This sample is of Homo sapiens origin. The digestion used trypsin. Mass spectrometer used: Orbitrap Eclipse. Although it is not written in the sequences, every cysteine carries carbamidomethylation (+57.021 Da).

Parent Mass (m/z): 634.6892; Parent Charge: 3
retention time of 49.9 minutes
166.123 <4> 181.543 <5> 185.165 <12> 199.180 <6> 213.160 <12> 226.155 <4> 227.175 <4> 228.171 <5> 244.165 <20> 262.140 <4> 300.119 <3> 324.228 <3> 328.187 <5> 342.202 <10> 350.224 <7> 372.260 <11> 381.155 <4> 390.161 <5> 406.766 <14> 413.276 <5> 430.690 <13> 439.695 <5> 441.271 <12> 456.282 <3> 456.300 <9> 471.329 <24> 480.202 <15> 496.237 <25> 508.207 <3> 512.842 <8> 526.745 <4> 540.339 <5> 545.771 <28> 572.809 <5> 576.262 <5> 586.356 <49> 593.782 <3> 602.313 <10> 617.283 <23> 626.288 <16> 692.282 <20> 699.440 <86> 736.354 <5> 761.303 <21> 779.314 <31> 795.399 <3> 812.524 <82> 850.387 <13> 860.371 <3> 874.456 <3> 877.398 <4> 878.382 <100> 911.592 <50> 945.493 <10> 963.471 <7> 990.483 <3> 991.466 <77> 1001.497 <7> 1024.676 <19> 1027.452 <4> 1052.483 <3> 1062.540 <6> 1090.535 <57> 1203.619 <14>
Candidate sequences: {"RYCPN[+0.9840]SVLVIIDVKPK": "98%"}
Precursor mass error: +0.7 ppm
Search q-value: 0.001
Taxon: Homo sapiens
Fragment ions:
166.123 <4> [none] 181.543 <5> [none] 185.165 <12> [internal-VL-CO] 199.180 <6> [internal-II-CO] 213.160 <12> [internal-VL] 226.155 <4> [y(2)-H2O] 227.175 <4> [internal-II] 228.171 <5> [internal-VK] 244.165 <20> [y(2)] 262.140 <4> [none] 300.119 <3> [internal-PN[+0.9840]S] 324.228 <3> [none] 328.187 <5> [internal-IDV] 342.202 <10> [internal-IID] 350.224 <7> [y(6)(2+)] 372.260 <11> [y(3)] 381.155 <4> [b(6)-H2O(2+)] 390.161 <5> [b(6)(2+)] 406.766 <14> [y(7)(2+)] 413.276 <5> [none] 430.690 <13> [b(7)-H2O(2+)] 439.695 <5> [b(7)(2+)] 441.271 <12> [internal-VIID] 456.282 <3> [internal-IDVK] 456.300 <9> [y(8)(2+)] 471.329 <24> [y(4)] 480.202 <15> [b(3)] 496.237 <25> [b(8)(2+)] 508.207 <3> [none] 512.842 <8> [y(9)(2+)] 526.745 <4> [none] 540.339 <5> [none] 545.771 <28> [b(9)(2+)] 572.809 <5> [none] 576.262 <5> [none] 586.356 <49> [y(5)] 593.782 <3> [none] 602.313 <10> [b(10)(2+)] 617.283 <23> [none] 626.288 <16> [none] 692.282 <20> [b(5)] 699.440 <86> [y(6)] 736.354 <5> [none] 761.303 <21> [b(6)-H2O] 779.314 <31> [b(6)] 795.399 <3> [none] 812.524 <82> [y(7)] 850.387 <13> [a(7)] 860.371 <3> [b(7)-H2O] 874.456 <3> [none] 877.398 <4> [none] 878.382 <100> [b(7)] 911.592 <50> [y(8)] 945.493 <10> [none] 963.471 <7> [a(8)] 990.483 <3> [none] 991.466 <77> [b(8)] 1001.497 <7> [none] 1024.676 <19> [y(9)] 1027.452 <4> [none] 1052.483 <3> [none] 1062.540 <6> [a(9)] 1090.535 <57> [b(9)] 1203.619 <14> [b(10)]